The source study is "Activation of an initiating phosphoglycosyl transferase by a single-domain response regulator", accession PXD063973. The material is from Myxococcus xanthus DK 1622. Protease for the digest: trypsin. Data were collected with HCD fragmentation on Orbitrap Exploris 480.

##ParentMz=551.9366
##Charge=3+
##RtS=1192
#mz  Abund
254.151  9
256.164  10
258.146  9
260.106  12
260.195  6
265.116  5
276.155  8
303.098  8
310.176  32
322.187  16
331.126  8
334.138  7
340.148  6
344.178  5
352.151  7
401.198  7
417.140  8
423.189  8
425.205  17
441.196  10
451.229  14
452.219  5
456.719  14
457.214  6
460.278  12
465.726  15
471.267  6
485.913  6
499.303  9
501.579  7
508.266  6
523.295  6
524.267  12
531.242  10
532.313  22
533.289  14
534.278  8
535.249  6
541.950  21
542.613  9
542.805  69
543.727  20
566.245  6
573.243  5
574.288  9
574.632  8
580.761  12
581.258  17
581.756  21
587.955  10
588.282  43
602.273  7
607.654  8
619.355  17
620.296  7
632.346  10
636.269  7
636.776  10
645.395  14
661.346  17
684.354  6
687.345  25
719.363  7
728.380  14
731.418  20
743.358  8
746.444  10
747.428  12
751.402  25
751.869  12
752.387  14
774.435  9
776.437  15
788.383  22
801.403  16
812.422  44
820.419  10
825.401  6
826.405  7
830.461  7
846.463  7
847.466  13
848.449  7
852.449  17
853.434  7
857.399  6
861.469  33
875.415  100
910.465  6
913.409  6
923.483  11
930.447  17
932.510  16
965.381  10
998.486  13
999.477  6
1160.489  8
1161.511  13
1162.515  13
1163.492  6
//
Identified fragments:
ion	m/z
y2-H2O	258.146
y2	276.155
y4	460.278
b5	531.242
a6	574.288
b6	602.273
y6	751.402
y7	852.449
y8	923.483
Top hit: VTSQDAEATYQALEK
Est. probability: 90%
Modifications: none | Bond coverage: 7 of 14 | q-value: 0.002 | From protein: Chaperone protein ClpB (clpB, Q1D277) | Observed mass: 1652.788 Da